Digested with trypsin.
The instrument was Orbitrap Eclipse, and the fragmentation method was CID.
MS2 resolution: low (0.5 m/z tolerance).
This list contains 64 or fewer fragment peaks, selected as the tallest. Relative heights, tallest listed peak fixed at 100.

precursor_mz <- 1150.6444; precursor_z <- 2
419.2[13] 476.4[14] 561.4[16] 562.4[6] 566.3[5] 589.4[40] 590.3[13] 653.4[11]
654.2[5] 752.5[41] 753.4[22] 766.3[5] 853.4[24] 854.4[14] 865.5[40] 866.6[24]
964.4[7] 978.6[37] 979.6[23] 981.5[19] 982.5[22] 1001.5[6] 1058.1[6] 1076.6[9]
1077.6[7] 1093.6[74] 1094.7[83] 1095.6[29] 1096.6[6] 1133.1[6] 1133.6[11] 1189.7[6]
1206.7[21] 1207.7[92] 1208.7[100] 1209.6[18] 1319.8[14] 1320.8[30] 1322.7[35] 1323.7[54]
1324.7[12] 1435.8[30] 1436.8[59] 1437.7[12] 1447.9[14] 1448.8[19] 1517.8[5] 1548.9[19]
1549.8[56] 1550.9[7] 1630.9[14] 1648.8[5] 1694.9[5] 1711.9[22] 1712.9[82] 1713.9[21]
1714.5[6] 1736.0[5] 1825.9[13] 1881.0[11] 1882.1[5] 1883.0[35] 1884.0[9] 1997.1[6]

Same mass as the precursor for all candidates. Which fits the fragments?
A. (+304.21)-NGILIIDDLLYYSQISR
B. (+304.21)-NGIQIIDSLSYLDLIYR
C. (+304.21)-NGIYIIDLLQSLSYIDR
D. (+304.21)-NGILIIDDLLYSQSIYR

Answer: C

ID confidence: almost certain
Fragment matches: 566.3 -> y4, 653.4 -> y5, 766.3 -> y6, 853.4 -> y7, 981.5 -> y8, 1094.7 -> y9, 1207.7 -> y10, 1322.7 -> y11, 1435.8 -> y12, 1548.9 -> y13, 1711.9 -> y14, 419.2 -> b1, 476.4 -> b2, 589.4 -> b3, 752.5 -> b4, 865.5 -> b5, 978.6 -> b6, 1093.6 -> b7, 1206.7 -> b8, 1319.8 -> b9, 1447.9 -> b10, 964.4 -> y8-NH3, 1694.9 -> y14-NH3, 1517.8 -> b11-NH3, 1630.9 -> b12-NH3, 1881.0 -> b14-NH3, 561.4 -> a3, 1076.6 -> b7-NH3 or y9-H2O, 590.3 -> b3 13C, 654.2 -> y5 13C, 753.4 -> b4 13C, 854.4 -> y7 13C, 866.6 -> b5 13C, 979.6 -> b6 13C, 1095.6 -> y9 13C